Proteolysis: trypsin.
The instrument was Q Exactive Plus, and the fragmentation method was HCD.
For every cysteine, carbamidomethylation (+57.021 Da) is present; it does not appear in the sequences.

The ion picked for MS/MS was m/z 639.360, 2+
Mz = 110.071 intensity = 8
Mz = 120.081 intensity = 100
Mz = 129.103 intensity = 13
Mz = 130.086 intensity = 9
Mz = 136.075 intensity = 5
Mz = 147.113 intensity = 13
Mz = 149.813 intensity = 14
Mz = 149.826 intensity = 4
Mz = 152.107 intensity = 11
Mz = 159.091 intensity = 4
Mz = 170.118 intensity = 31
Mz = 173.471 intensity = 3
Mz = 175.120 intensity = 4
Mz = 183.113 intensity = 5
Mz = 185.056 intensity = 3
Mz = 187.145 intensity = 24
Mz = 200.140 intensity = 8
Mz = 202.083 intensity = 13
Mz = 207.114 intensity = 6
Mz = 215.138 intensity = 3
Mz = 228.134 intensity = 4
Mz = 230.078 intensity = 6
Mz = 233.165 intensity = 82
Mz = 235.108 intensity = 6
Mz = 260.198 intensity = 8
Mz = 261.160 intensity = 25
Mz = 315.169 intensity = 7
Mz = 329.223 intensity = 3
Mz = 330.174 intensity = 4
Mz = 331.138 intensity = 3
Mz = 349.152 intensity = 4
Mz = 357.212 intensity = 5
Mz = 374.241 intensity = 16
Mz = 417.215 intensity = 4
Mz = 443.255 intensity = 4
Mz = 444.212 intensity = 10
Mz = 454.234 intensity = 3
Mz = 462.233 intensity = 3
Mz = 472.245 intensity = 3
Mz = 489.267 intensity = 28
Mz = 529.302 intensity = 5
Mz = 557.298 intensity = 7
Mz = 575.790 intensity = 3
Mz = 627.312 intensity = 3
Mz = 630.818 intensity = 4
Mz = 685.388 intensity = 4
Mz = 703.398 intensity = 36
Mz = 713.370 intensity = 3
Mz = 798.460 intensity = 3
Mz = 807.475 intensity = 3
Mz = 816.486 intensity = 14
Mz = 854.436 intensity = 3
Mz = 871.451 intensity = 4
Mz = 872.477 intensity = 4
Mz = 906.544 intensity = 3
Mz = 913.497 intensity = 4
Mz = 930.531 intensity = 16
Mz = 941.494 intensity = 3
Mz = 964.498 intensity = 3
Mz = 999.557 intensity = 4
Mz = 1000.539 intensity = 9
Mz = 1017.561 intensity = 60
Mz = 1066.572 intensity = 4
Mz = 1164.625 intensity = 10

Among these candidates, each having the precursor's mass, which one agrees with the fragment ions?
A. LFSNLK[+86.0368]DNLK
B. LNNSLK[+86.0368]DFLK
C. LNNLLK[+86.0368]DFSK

A fits best. Count the b and y ions that match: 11 for A, 5 for B and 3 for C.

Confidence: fairly confident
Annotated peaks:
120.081 Imm-F
129.103 y1-H2O+
130.086 y1-NH3+
147.113 y1+
200.140 NL-CO internal
202.083 SN internal
207.114 FS-CO internal
228.134 NL internal
230.078 DN internal
233.165 a2+
235.108 FS internal
260.198 y2+
261.160 b2+
315.169 SNL internal
331.138 FSN-H2O internal
349.152 FSN internal
357.212 y3-NH3+
374.241 y3+
444.212 K[+86.0368]DN internal
462.233 b4+
472.245 y4-NH3+
489.267 y4+
529.302 SNLK[+86.0368] internal
685.388 y5-H2O+
703.398 y5+
816.486 y6+
913.497 y7-NH3+
930.531 y7+
999.557 y8-H2O+
1000.539 y8-NH3+
1017.561 y8+
1164.625 y9+